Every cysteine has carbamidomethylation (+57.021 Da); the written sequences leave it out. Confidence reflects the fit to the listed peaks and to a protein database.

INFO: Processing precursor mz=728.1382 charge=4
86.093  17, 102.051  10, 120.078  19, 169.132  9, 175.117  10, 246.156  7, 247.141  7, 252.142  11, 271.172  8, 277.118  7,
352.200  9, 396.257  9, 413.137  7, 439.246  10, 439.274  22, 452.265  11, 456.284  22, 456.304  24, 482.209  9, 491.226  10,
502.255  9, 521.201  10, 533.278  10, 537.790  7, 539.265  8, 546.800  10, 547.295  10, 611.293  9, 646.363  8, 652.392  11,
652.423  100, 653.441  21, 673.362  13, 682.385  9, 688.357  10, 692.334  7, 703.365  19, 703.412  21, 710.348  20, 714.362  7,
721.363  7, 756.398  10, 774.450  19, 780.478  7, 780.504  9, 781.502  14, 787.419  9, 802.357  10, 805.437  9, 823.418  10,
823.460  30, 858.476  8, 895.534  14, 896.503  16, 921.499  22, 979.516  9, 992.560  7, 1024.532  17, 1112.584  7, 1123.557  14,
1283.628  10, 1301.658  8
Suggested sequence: HKSEVEIPATVTAFVFEEDGAPVPALR, 0.90
Molecular formula: C132H205N33O41
Precursor mass error: +9.1 ppm
Share of listed intensity explained: 33%
Bonds covered: 7 of 26
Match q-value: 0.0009
Source protein: Beta-adducin (ADD2, P35612)
Organism: Homo sapiens
Peak assignments:
120.08	Imm-F
175.12	y1
271.17	y2-NH3
439.25	y9-H2O²⁺
439.27	y4-NH3
537.79	b10-H2O²⁺
652.42	y6
673.36	b13-H2O²⁺
692.33	b6-H2O
710.35	b6
780.48	y8
805.44	b15²⁺
823.42	b7
1024.53	y10
1283.63	y12-NH3

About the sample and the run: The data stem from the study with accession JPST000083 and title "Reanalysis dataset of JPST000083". The origin of the sample is Homo sapiens. Sample details: strain: 414C2 induced pluripotent stem cell line; material: cells. The digest was prepared with trypsin. The spectra were recorded on TripleTOF 5600.